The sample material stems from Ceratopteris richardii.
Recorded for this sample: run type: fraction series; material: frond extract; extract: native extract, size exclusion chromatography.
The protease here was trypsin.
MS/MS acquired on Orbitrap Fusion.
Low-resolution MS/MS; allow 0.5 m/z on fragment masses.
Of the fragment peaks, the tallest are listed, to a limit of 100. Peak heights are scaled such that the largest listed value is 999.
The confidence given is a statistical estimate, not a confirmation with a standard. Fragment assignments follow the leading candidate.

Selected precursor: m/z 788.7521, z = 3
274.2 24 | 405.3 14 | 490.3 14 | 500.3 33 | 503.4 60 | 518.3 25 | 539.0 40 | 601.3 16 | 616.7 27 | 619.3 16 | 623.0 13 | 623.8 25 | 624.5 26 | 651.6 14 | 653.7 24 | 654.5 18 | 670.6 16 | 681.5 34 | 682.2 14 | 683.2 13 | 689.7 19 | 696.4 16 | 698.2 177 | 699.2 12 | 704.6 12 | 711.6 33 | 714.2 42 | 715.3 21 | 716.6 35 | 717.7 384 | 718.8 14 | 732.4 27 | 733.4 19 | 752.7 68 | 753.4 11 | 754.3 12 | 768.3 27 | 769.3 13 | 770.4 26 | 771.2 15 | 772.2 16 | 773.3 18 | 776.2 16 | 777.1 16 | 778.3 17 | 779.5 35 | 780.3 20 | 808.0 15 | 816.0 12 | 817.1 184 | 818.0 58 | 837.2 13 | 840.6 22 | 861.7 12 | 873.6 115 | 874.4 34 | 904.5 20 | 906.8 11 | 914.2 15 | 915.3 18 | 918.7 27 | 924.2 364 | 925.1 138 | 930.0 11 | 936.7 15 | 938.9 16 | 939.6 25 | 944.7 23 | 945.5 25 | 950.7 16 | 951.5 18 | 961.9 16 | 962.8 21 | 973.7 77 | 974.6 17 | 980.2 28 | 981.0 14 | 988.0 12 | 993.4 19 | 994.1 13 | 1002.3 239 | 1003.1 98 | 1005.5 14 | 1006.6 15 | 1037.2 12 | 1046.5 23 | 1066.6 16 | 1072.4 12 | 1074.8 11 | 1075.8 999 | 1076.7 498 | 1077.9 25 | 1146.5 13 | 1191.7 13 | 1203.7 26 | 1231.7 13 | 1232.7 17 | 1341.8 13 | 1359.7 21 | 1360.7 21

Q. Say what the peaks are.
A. 274.2 (y2) | 503.4 (y8²⁺) | 623.8 (y11²⁺) | 681.5 (y12²⁺) | 752.7 (y14²⁺) | 817.1 (y15²⁺) | 873.6 (y16²⁺) | 924.2 (y17²⁺) | 973.7 (y18²⁺) | 1002.3 (y19²⁺) | 1075.8 (y20²⁺) | 717.7 (y20³⁺) | 518.3 (b5) | 732.4 (b7) | 1359.7 (b14) | 500.3 (b5-H2O) | 904.5 (a9) | 1360.7 (b14 M+1)

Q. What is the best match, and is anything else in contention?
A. TIFGVTIEAADGLAPVWHPDVR
Certainty: confident

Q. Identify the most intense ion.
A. m/z: 1075.8 | Ion: y20²⁺ | Description: the last 20 residues (FGVTIEAADGLAPVWHPDVR), charge 2+